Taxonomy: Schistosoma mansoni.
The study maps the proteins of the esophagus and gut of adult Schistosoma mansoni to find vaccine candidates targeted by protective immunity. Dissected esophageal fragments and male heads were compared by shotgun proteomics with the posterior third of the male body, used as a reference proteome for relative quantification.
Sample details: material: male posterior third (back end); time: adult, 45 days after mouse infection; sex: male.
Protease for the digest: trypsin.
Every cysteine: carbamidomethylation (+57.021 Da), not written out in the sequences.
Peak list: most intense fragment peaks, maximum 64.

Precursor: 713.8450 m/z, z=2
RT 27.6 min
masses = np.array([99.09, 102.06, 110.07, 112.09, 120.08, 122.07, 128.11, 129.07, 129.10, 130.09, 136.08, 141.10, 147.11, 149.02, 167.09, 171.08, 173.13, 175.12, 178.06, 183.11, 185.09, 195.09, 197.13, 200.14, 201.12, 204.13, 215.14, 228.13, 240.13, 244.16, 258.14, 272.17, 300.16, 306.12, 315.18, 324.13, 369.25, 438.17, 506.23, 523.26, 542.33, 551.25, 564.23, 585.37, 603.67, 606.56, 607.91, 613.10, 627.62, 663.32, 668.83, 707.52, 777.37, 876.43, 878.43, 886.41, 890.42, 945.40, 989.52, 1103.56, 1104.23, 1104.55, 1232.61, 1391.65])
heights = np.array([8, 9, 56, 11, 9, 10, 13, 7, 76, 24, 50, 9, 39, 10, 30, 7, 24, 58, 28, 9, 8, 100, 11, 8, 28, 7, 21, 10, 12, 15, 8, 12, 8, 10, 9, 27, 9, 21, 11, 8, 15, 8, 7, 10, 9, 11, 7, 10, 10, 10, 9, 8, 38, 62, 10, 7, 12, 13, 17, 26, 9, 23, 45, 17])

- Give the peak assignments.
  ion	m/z
y(1)+ +R	175.12
y(6)+	663.32
y(7)+ +N	777.37
y(8)+ +V	876.43
y(9)+ +I	989.52
y(10)+ +N	1103.56
y(11)+ +E	1232.61
b(2)+ +GH	195.09
b(3)+ +E	324.13
b(4)+ +N	438.17
b(5)+ +I	551.25
b(3)-H2O+	306.12
a(2)+	167.09
a(5)+	523.26
internal NI-CO	200.14
internal NI	228.13
imm(E)	102.06
imm(H)	110.07
imm(R-NH3)	112.09

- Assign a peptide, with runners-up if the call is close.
  GHENIVNSCAVAR (99%)

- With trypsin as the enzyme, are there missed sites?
  It has none.

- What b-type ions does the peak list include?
  b2, b3, b4 and b5.

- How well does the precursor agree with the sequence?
  Error in ppm: -2.0 (calculated m/z 713.8464).

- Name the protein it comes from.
  U5 small nuclear ribonucleoprotein 40 kDa protein (G4VPH0), residues 155 to 167.